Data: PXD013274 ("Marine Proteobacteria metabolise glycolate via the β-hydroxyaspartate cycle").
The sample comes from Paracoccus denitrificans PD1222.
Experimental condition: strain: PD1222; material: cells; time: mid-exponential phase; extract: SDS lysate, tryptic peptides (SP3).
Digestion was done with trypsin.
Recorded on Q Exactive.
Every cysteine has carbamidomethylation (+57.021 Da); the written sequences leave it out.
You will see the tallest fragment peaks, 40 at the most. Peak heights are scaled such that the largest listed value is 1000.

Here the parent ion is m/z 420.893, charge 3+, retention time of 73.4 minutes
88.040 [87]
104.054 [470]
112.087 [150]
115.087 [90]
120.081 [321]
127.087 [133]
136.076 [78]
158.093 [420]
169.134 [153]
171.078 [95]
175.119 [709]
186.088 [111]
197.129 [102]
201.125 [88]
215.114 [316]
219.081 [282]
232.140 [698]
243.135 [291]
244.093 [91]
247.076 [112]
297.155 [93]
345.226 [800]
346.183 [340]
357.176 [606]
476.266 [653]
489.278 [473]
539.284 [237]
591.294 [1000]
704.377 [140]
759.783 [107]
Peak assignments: 175.119 y1, 232.140 y2, 345.226 y3, 476.266 y4, 591.294 y5, 704.377 y6, 243.135 b2, 357.176 b3, 158.093 y1-NH3, 215.114 y2-NH3, 539.284 b5-H2O, 201.125 internal VT, 219.081 internal DM-CO, 244.093 internal EN, 247.076 internal DM, 88.040 immonium D, 104.054 immonium M, 112.087 immonium R-NH3
Candidate peptides:
#1 LENVTIDMLGR - confident
Modifications: none
Chemical formula: C53H93N15O18S
Calculated monoisotopic mass: 1259.6544 Da
Matched intensity: 77%
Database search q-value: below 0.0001
Protein: Chaperonin GroEL (groEL1, A1B877)